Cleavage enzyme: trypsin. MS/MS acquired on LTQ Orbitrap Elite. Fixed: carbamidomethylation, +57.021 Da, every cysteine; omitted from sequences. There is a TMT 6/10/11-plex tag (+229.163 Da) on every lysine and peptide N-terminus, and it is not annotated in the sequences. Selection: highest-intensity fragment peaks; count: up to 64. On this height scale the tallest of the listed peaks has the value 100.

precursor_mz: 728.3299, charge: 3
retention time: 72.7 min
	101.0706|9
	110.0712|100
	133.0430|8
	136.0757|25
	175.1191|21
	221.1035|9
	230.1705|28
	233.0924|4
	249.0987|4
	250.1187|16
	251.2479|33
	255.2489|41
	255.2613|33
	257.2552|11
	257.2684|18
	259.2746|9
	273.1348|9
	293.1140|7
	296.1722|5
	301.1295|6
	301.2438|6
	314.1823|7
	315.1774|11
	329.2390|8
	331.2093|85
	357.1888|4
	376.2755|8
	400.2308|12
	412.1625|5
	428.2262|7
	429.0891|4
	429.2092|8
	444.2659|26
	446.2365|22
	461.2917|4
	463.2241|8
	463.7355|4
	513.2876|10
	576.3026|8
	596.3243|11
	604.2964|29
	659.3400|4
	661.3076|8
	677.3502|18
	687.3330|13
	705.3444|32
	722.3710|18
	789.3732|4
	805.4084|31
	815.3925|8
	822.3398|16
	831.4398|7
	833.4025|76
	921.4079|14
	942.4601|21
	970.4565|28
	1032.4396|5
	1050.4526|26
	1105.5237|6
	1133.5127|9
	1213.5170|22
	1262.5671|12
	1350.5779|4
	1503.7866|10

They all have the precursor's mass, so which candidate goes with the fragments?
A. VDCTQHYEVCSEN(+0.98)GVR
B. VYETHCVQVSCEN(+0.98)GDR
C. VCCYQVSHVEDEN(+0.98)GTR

VDCTQHYEVCSEN(+0.98)GVR, choice A.

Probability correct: 0.99
Fragment ions:
101.07  Imm-Q
110.07  Imm-H
133.04  Imm-C(cam)
136.08  Imm-Y
175.12  y1
230.17  intact tag
273.13  HY-CO internal
293.11  YE internal
301.13  HY internal
301.24  a1
314.18  y3-NH3
329.24  b1
331.21  y3
428.23  y4-H2O
429.21  y4-NH3
444.27  b2
446.24  y4
576.30  a3
604.30  b3
677.35  a4
687.33  b4-H2O
705.34  b4
805.41  a5
815.39  b5-H2O
822.34  y7
833.40  b5
921.41  y8
970.46  b6
1032.44  y9-H2O
1050.45  y9
1213.52  y10
1262.57  b8
1350.58  y11